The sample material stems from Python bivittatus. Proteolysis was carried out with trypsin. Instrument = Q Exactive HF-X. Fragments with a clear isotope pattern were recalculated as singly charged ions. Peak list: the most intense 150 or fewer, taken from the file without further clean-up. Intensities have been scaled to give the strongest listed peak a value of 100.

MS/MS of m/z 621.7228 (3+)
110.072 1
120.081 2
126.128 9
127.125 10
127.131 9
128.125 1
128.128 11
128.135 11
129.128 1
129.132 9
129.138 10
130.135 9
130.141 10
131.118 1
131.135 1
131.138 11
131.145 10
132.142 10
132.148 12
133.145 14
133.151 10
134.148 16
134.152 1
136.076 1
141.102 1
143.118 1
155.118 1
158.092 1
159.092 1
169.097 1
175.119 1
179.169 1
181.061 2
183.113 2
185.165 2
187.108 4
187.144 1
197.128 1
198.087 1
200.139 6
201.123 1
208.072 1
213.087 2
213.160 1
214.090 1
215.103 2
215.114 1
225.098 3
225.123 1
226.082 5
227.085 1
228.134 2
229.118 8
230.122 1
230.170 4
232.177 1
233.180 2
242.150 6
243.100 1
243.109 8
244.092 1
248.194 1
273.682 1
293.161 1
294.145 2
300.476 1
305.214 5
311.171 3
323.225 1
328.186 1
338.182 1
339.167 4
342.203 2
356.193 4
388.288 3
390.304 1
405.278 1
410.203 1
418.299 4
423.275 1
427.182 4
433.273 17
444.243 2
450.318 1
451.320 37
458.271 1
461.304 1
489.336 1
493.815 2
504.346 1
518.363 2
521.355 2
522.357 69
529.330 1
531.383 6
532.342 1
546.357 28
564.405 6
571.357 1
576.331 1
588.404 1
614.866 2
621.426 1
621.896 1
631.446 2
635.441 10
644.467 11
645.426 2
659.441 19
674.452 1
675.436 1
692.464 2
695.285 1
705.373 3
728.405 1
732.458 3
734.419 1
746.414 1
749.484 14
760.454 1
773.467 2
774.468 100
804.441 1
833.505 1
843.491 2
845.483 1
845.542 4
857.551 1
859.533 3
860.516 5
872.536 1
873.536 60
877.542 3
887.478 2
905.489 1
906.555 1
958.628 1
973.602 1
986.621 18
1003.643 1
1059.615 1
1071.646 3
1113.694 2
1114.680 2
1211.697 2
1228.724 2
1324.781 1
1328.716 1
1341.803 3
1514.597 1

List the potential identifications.
[+304.2071]-QIIDVLQNIAK[+304.2071]
P(correct): 99%

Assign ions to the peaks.
y1 at 451.320, y2 at 522.357, y3 at 635.441, y4 at 749.484, y5 at 877.542, b1 at 433.273, b2 at 546.357, b3 at 659.441, b4 at 774.468, b5 at 873.536, b6 at 986.621, b7 at 1114.680, b8 at 1228.724, b9 at 1341.803, y2-H2O at 504.346, y4-NH3 at 732.458, y5-NH3 at 860.516, y6-NH3 at 973.602, b2-NH3 at 529.330, b8-NH3 at 1211.697, b9-NH3 at 1324.781, a1 at 405.278, a2 at 518.363, a3 at 631.446, a5 at 845.542, a6 at 958.628, int VL-CO at 185.165, int DV-CO at 187.108, int NI-CO at 200.139, int ID-CO at 201.123, int VL at 213.160, int DV at 215.103, int QN-CO at 215.114, int NI at 228.134, int ID at 229.118, int LQ at 242.150, int QN at 243.109, int IDV at 328.186, int IID at 342.203, int LQN at 356.193, tag ion at 305.214, tag reporter at 126.128, tag reporter at 127.125, tag reporter at 127.131, tag reporter at 128.125, tag reporter at 128.128, tag reporter at 128.135, tag reporter at 129.128, tag reporter at 129.132, tag reporter at 129.138, tag reporter at 130.135, tag reporter at 130.141, tag reporter at 131.135, tag reporter at 131.138, tag reporter at 131.145, tag reporter at 132.142, tag reporter at 132.148, tag reporter at 133.145, tag reporter at 133.151, tag reporter at 134.148, tag reporter at 134.152, int ID isotope at 230.122

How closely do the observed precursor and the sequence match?
Error -1.1 ppm vs. calculated m/z 621.7235.

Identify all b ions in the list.
b1, b2, b3, b4, b5, b6, b7, b8 and b9.

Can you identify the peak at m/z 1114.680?
m/z 1114.680 corresponds to b7, i.e. the first 7 residues (QIIDVLQ), charge 1+.

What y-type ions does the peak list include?
y1, y2, y3, y4 and y5.